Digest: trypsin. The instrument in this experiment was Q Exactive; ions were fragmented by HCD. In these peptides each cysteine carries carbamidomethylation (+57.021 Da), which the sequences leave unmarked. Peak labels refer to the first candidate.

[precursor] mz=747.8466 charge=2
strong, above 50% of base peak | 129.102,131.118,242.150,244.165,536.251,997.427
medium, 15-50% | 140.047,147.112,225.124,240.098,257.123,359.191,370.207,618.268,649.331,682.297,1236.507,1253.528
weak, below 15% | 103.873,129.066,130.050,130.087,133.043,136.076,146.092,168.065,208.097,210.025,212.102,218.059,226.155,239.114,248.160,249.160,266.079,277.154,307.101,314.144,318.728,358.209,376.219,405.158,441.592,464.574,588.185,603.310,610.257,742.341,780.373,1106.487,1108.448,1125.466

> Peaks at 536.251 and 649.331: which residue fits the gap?
That is a gap of 113.080, so it matches leucine or isoleucine (L/I) (residue mass 113.084).

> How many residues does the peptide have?
12 residues.

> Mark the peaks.
147.112  y1
248.160  y2
376.219  y3
536.251  y4
649.331  y5
780.373  y6
997.427  y8
1253.528  y10
242.150  b2
370.207  b3
129.102  y1-H2O
130.087  y1-NH3
358.209  y3-H2O
359.191  y3-NH3
1108.448  y9-NH3
1236.507  y10-NH3
618.268  y10-H2O²⁺
682.297  y11-H2O²⁺
225.124  b2-NH3
218.059  int GC
257.123  int QQ
314.144  int QQG
133.043  imm. C(cam)

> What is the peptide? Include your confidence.
IQQQGCMLCQTK (prob. 99%)

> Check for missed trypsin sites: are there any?
It has none.

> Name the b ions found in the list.
b2 and b3.

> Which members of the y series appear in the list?
y1, y2, y3, y4, y5, y6, y8 and y10.